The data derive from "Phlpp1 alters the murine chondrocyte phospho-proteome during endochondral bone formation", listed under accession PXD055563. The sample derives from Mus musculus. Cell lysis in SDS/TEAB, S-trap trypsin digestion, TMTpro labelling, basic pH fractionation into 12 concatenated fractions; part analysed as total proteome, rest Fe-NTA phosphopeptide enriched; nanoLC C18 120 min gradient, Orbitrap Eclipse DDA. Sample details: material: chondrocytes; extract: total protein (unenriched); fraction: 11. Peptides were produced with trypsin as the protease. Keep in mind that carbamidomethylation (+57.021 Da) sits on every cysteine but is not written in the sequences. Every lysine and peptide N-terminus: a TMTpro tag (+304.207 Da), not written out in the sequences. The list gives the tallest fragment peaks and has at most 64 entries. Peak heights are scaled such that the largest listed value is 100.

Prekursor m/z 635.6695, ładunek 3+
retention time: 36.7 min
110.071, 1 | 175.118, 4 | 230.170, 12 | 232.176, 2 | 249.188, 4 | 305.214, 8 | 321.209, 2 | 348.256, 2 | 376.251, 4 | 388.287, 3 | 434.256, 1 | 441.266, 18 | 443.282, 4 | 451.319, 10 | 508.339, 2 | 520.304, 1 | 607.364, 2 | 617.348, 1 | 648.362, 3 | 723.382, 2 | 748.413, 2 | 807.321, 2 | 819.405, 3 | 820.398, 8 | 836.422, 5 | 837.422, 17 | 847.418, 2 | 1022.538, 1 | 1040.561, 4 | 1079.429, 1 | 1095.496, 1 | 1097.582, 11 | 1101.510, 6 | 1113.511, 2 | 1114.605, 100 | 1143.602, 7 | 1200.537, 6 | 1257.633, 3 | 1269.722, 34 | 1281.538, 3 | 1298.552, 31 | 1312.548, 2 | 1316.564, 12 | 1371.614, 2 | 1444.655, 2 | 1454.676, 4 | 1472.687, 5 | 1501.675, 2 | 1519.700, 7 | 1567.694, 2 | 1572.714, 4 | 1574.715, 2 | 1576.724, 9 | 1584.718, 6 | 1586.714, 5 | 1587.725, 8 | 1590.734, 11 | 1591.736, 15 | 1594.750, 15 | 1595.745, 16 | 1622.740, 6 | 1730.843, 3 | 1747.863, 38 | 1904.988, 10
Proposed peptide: unknown